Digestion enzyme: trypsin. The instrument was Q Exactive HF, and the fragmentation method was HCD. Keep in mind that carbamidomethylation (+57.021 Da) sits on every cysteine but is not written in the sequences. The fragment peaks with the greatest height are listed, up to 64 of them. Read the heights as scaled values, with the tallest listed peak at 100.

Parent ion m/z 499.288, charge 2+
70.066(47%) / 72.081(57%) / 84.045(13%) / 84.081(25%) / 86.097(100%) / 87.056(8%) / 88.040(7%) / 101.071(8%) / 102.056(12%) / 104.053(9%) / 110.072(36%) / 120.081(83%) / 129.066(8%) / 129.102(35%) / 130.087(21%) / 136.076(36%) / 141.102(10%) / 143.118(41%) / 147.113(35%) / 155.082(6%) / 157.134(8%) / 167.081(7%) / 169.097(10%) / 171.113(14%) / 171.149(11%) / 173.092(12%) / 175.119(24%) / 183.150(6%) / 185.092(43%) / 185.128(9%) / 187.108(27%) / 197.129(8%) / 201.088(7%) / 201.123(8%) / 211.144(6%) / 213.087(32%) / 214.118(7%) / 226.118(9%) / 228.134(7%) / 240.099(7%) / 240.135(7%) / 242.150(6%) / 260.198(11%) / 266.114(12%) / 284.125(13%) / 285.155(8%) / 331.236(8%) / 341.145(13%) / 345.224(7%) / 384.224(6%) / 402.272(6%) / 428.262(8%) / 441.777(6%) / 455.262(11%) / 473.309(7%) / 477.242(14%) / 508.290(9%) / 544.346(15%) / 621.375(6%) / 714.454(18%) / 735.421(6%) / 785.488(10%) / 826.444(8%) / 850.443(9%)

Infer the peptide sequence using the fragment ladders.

The precursor appears at m/z 499.288 with charge 2+; its neutral mass is 996.561 Da.

The y ions, taken from the C-terminus, build up from water plus a proton (19.018):
y1 147.113: +128.095 = K
y2 260.198: +113.085 = L/I
y3 331.236: +71.038 = A
y4 402.272: +71.036 = A
y5 473.309: +71.037 = A
y6 544.346: +71.037 = A
y8 714.454: +170.108 = a gap that fits A + V, or G + L/I (order open)
y9 785.488: +71.034 = A
Delta mass, final y ion to intact peptide (MH+): 212.08 = a gap that fits D + P (order open)

b series read N-terminus first; origin at a proton (1.007):
b2 213.087: +212.080 = a gap that fits D + P (order open)
b3 284.125: +71.038 = A
b4 341.145: +57.020 = G

Across the two ladders, b 341.145 to the complement of y 544.346: 113.09 = L/I

Together the steps give [212.080 Da]AGLAAAALK, with each open stretch written as its mass. L stands for leucine or isoleucine, which have the same mass.

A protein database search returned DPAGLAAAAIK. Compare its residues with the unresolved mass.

212.080: DP, 212.080 by calculation
The whole peptide comes to 996.560 Da, against 996.561 measured.

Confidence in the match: confident, 99%
Fragment annotation: 86.097: imm(L/I), 70.066: imm(P), 185.092: a2, 129.102: y1-H2O, 147.113: y1, 213.087: b2, 84.081: imm(K-NH3), 130.087: y1-NH3, 714.454: y8, 544.346: y6, 341.145: b4, 284.125: b3, 266.114: b3-H2O, 260.198: y2, 785.488: y9, 226.118: int PAG, 331.236: y3, 285.155: int AAAA, 88.040: a1, 473.309: y5, 214.118: int AAA, 441.777: y10^2, 242.150: int AGL, 402.272: y4